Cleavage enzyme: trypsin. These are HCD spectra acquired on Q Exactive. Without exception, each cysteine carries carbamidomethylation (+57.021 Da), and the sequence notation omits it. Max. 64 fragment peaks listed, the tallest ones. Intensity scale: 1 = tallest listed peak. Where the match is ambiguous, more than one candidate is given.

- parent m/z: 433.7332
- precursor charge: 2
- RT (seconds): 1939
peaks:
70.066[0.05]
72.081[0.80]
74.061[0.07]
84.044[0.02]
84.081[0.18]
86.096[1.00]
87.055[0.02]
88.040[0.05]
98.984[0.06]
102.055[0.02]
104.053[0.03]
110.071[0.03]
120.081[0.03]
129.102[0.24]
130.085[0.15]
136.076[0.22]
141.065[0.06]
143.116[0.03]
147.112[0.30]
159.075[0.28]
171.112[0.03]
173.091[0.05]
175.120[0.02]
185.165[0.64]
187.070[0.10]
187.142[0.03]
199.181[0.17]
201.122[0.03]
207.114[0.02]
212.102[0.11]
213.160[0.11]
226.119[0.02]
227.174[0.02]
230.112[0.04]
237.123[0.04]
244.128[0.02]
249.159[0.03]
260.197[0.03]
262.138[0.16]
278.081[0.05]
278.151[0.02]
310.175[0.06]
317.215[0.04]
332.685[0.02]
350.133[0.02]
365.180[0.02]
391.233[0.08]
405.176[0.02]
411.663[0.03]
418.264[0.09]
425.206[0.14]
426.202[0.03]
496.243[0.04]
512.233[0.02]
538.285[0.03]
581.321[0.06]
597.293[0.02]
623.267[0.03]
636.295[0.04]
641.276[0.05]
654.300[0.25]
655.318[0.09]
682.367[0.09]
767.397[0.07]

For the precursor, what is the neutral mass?
865.452 Da [(m/z − 1.00728) × 2].

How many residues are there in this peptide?
It contains 8 residues.

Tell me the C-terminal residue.
Lysine, written K.

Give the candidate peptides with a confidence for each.
1. VLGTAYDK (0.99)

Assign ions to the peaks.
Imm-V = 72.081 | Imm-T = 74.061 | Imm-K-NH3 = 84.081 | Imm-L/I = 86.096 | Imm-D = 88.040 | y1-H2O = 129.102 | y1-NH3 = 130.085 | Imm-Y = 136.076 | int(GT-H2O) = 141.065 | y1 = 147.112 | int(GT) = 159.075 | int(LG) = 171.112 | int(TA) = 173.091 | a2 = 185.165 | int(GTA-H2O) = 212.102 | b2 = 213.160 | int(GTA) = 230.112 | y2-H2O = 244.128 | y2 = 262.138 | y3 = 425.206 | y4 = 496.243 | y5 = 597.293 | y6-H2O = 636.295 | y6 = 654.300 | y7 = 767.397

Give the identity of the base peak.
The annotation at m/z 86.096 is Imm-L/I, which stands for the immonium ion of leucine or isoleucine.

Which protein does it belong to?
Heat shock protein homolog SSE2 (SSE2, P32590), residues 223 to 230.

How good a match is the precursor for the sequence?
With a calculated m/z of 433.7345, the error comes to -3.1 ppm.